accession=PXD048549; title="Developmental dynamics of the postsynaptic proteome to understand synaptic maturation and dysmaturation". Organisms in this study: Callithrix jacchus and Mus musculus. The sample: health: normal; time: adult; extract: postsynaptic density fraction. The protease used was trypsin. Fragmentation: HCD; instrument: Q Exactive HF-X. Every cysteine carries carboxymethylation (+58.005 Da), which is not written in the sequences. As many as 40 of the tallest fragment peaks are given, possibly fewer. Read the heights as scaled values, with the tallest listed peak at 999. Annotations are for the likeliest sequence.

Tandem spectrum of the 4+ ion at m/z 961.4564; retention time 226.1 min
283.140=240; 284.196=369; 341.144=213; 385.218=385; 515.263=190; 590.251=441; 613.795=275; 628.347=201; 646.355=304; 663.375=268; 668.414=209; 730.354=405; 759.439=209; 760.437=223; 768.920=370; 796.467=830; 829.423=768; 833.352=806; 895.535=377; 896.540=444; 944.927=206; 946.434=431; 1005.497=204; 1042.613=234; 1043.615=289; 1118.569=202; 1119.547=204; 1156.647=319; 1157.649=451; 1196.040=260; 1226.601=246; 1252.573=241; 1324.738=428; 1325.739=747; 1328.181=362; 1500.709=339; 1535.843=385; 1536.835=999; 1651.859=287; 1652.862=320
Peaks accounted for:
590.251,y5+
833.352,y7+
946.434,y8+
1500.709,y13+
944.927,y16++
1196.040,y20++
1252.573,y21++
730.354,b6+
829.423,b7+
613.795,b11++
341.144,internal PDQ
Best candidate: IM[+15.9949]RPTDVPDQGLLCDLLWSDPDKDVLGWGENDR
How sure: very likely
Runners-up: none
Monoisotopic mass: 3841.7927 Da
Intensity explained: 30%
Bond coverage: 10 of 32
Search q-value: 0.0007
Further peaks fit a co-eluting peptide: IIGFGSALLEEVDPNPANFVGAGIIHTK (3+, m/z 960.52): b3+ 284.196, y3+ 385.218, b7+ 646.355, b8+ 759.439, y8+ 796.467, y9+ 895.535, y11+ 1156.647, y13+ 1324.738, b16+ 1652.862